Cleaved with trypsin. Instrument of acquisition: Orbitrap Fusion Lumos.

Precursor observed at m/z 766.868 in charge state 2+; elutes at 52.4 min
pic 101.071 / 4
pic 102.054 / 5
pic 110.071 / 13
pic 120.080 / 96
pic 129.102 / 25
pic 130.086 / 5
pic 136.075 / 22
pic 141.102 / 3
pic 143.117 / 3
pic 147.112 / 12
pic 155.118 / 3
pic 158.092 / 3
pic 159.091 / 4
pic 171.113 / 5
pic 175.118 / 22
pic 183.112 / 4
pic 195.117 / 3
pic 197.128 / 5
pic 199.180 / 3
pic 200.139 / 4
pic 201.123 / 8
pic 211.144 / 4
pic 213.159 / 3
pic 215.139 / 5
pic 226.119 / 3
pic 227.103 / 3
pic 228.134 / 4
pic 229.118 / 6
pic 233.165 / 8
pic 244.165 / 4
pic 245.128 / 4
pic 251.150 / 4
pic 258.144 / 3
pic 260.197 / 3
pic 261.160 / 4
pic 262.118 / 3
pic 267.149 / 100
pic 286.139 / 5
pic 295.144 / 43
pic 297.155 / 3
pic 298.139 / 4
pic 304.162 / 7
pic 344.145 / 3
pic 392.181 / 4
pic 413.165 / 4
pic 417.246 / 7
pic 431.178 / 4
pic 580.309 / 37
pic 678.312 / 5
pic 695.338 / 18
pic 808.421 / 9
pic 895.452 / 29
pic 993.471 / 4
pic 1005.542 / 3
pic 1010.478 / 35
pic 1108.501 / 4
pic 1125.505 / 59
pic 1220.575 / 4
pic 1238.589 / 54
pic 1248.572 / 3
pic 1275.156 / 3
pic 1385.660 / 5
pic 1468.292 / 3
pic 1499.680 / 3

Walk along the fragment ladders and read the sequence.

The 2+ precursor ion, m/z 766.868, has neutral mass 1531.721 Da.

Take water plus a proton (19.018) as the start and read the y series from the C-terminus:
y1 175.118: +156.100 = R
y2 304.162: +129.044 = E
y3 417.246: +113.084 = L/I
y4 580.309: +163.063 = Y
y5 695.338: +115.029 = D
y6 808.421: +113.083 = L/I
y7 895.452: +87.031 = S
y8 1010.478: +115.026 = D
y9 1125.505: +115.027 = D
y10 1238.589: +113.084 = L/I
y11 1385.660: +147.071 = F
What remains between the final y ion and the whole peptide (MH+)? 147.07 = F

Matched peptide: FFLDDSLDYIER. Calculated mass: 1531.719 Da. The steps do not tell L from I, so the letters chosen there are not shown by the ladders.

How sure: secure
Fragment annotation: 267.149 = a2, 120.080 = F immonium, 1125.505 = y9, 1238.589 = y10, 295.144 = b2, 580.309 = y4, 1010.478 = y8, 895.452 = y7, 136.075 = Y immonium, 175.118 = y1, 695.338 = y5, 808.421 = y6, 233.165 = int FL-CO, 201.123 = int SL, 304.162 = y2, 417.246 = y3, 229.118 = int LD, 1385.660 = y11, 678.312 = y5-NH3, 102.054 = E immonium, 392.181 = int LDY, 183.112 = int SL-H2O, 1220.575 = y10-H2O, 261.160 = int FL, 431.178 = int LDDS, 158.092 = y1-NH3, 344.145 = int LDD